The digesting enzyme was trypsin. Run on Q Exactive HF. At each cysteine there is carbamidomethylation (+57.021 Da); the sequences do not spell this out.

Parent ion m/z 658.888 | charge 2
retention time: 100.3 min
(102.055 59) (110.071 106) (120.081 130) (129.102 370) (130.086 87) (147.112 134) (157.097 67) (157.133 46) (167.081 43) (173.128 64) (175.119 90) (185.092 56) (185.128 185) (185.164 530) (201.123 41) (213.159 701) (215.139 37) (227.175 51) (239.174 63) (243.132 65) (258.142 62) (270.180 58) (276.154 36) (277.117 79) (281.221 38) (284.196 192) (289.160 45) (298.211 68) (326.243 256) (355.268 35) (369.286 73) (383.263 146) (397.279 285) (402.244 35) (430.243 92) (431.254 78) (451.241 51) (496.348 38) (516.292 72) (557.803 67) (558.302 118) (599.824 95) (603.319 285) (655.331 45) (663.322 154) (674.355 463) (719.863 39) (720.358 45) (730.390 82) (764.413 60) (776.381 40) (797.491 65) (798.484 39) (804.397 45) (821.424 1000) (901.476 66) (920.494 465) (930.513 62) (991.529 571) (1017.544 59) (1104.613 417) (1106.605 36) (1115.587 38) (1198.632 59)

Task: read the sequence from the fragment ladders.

With m/z 658.888 and charge 2+, the precursor has a neutral mass of 1315.761 Da.

y series, C-terminal end first, starting from the mass of water plus a proton (19.018):
y1 175.119: +156.101 = R
y2 289.160: +114.041 = N
y3 402.244: +113.084 = L/I
y4 516.292: +114.048 = N
y5 603.319: +87.027 = S
y6 674.355: +71.036 = A
y7 821.424: +147.069 = F
y8 920.494: +99.070 = V
y9 991.529: +71.035 = A
y10 1104.613: +113.084 = L/I
Taking the last y ion from MH+ leaves 212.16 = a gap (could be L/I + V, in either order)

From a start of one proton (1.007), the b ions read from the N-terminal end:
b2 213.159: +212.152 = a gap (could be L/I + V, in either order)
b3 326.243: +113.084 = L/I
b4 397.279: +71.036 = A
b5 496.348: +99.069 = V

Combined: <212.152>LAVFASNLNR. These steps give only the mass of each gap. Read L as L or I.

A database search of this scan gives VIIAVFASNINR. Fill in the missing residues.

- VI: calculated 212.152, observed 212.152
Its calculated mass is 1315.761 Da, and the precursor gives 1315.761.

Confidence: very high
What each peak is: imm F 120.08; int(IA-CO) 157.13; y1 175.12; int(IA) 185.13; a2 185.16; b2 213.16; int(II) 227.18; int(IAV) 284.20; y2 289.16; int(IIA) 298.21; b3 326.24; a4 369.29; b4 397.28; y3 402.24; b5 496.35; y4 516.29; y5 603.32; y6 674.36; y7-NH3 804.40; y7 821.42; y8 920.49; y9 991.53; y10 1104.61